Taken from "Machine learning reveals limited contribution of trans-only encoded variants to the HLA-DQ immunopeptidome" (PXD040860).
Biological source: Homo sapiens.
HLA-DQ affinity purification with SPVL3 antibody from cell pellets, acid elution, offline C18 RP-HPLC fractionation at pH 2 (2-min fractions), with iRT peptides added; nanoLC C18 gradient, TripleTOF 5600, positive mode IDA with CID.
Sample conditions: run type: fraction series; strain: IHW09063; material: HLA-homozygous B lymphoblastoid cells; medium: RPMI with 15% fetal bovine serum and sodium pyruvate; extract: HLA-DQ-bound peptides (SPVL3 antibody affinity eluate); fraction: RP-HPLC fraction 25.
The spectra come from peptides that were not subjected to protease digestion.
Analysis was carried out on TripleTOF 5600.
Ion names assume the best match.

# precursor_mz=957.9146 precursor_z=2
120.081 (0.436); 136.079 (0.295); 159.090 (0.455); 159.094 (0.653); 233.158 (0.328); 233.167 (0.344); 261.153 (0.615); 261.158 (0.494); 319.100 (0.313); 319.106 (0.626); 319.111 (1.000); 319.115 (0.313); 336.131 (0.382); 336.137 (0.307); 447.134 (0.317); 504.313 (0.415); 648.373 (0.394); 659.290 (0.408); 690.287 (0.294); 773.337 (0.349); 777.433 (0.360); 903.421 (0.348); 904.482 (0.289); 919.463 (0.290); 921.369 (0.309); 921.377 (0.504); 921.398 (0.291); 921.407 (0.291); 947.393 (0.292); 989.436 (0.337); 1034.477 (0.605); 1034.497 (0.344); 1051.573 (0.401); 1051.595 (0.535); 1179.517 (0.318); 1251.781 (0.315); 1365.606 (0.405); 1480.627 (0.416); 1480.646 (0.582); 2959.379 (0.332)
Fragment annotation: y2 at 336.137 | b8 at 921.398 | b9 at 1034.477 | b12 at 1365.606 | b13 at 1480.627 | b6-H2O at 690.287 | internal DSED at 447.134 | imm F at 120.081 | imm W at 159.090
Rank 1: DDSFDKNVLDSEDVWM [fairly confident, 90%]
Formula: C82H119N19O32S; Share of listed intensity explained: 22%; Source protein: Protein disulfide-isomerase A6 (PDIA6, Q15084); Residues: 167-182; Organism: Homo sapiens; Neutral mass: 1913.815 Da; Order not shown by the fragments: D1-V8, D10-E12, W15-M16